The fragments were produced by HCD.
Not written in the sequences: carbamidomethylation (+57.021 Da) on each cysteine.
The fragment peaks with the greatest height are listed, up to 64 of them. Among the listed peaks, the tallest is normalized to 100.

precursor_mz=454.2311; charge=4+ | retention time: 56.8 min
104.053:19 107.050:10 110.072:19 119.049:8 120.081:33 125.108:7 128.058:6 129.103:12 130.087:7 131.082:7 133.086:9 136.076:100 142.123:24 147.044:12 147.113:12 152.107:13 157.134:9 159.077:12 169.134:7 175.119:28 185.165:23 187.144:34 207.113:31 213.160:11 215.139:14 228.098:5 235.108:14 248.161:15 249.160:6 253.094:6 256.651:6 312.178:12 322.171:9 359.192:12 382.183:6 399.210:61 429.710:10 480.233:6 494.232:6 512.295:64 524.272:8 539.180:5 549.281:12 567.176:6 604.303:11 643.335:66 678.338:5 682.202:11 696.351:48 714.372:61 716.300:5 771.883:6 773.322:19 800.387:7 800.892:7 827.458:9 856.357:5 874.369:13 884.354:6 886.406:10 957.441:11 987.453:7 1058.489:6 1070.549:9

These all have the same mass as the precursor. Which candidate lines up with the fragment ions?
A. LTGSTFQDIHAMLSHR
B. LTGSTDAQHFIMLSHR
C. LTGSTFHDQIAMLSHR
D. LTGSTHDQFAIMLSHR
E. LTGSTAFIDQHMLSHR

LTGSTFHDQIAMLSHR (C). Match counts for b and y ions: 13 for A, 12 for B, 17 for C, 15 for D and 12 for E.

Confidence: firm
Peak assignments: y1 at 175.119, y2 at 312.178, y3 at 399.210, y4 at 512.295, y4++ at 256.651, y5 at 643.335, y5++ at 322.171, y6 at 714.372, y7 at 827.458, y9 at 1070.549, y10++ at 604.303, y13++ at 771.883, y14++ at 800.387, b2 at 215.139, b4 at 359.192, b9 at 987.453, b9++ at 494.232, y3-NH3 at 382.183, a2 at 187.144, TG-CO internal at 131.082, TG internal at 159.077, HD internal at 253.094, immonium M at 104.053, immonium H at 110.072, immonium F at 120.081, y14++ M+1 at 800.892